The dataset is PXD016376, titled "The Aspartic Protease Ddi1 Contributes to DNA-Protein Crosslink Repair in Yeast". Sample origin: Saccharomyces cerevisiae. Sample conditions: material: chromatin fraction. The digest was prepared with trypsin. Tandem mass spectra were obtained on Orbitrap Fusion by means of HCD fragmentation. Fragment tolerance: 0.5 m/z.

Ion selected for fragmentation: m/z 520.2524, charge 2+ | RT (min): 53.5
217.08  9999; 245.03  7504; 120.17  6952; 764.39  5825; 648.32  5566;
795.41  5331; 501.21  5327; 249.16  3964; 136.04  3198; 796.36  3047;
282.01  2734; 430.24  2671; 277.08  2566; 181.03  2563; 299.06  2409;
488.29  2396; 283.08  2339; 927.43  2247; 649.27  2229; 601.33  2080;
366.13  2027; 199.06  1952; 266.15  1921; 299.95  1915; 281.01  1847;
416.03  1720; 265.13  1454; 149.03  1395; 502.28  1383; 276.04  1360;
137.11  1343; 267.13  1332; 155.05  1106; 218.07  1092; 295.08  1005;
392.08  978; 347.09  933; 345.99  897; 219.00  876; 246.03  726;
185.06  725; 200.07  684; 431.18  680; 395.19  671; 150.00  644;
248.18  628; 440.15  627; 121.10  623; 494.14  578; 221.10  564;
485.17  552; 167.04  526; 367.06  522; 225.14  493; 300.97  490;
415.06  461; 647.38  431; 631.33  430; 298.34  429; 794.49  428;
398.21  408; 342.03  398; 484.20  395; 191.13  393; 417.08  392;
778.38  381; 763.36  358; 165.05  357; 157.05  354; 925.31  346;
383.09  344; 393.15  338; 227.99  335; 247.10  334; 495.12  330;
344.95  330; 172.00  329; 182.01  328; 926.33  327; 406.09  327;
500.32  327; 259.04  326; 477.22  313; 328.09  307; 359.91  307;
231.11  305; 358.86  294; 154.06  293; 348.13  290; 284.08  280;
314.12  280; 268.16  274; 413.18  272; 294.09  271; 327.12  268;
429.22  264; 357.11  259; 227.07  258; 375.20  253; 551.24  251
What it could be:
- DEFFAFQK(+8) [0.99]
Formula: C44[13C]6H66N8[15N]2O14
Calculated mass: 1038.4902 Da
Mass error: +0.0 ppm
Matched intensity: 44%
Bond coverage: 5 of 7
Protein's organism: Saccharomyces cerevisiae
Neutral mass: 1038.490 Da
Ion assignments:
ion	m/z
Imm-F	120.17
y1	155.05
a2	217.08
b2-H2O	227.07
b2	245.03
y2-H2O	265.13
y2-NH3	266.15
b3	392.08
b3+i	393.15
y3-NH3	413.18
y3	430.24
y3+i	431.18
y4-NH3	484.20
y4	501.21
y4+i	502.28
y5-NH3	631.33
y5	648.32
y5+i	649.27
y6-NH3	778.38
y6	795.41
y6+i	796.36